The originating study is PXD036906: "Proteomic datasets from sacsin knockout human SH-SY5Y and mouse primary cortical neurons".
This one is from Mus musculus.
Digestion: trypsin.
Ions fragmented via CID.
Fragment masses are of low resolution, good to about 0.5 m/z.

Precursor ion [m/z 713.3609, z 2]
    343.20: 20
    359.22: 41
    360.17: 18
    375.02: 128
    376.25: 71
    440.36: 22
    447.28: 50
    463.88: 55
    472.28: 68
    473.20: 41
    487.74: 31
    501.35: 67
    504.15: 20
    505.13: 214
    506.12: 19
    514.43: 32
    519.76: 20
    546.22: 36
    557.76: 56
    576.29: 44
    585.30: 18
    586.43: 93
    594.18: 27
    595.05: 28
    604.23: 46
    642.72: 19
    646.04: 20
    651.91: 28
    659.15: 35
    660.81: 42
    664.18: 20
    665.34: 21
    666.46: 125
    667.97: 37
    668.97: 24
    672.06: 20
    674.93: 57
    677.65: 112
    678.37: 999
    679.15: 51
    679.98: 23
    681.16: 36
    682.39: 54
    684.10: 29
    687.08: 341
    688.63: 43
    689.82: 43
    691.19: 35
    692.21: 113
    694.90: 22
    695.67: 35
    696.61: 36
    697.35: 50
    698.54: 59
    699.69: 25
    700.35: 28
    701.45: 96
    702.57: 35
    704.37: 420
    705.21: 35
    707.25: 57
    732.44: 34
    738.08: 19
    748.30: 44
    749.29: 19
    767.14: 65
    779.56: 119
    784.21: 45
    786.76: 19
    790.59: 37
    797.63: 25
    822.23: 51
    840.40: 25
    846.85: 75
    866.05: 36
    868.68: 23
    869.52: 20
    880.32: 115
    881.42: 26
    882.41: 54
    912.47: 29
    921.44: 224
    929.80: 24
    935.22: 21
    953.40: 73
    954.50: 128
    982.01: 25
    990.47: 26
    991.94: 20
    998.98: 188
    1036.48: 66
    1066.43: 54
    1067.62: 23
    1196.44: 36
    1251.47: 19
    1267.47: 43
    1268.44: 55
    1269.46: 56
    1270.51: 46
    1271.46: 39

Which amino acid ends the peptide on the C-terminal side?
The residue is arginine (R).

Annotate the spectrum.
y5 546.22, y8 921.44, y9 1036.48, b2 505.13, b3 604.23, b5 880.32, b6 1066.43, b9 1251.47, a3 576.29, p-H2O^2+ 704.37, b2 isotope 506.12, b5 isotope 881.42, b6 isotope 1067.62

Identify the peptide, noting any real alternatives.
#1 (tmt)-C(cam)DVYLWGAGR (very high)

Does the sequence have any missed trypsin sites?
None.

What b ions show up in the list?
b2, b3, b5, b6 and b9.

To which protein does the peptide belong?
HECT-type E3 ubiquitin transferase (Herc1, E9PZP8), residues 3995 to 4004.

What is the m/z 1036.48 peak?
The ion at m/z 1036.48 is y9, corresponding to the last 9 residues (DVYLWGAGR), charge 1+.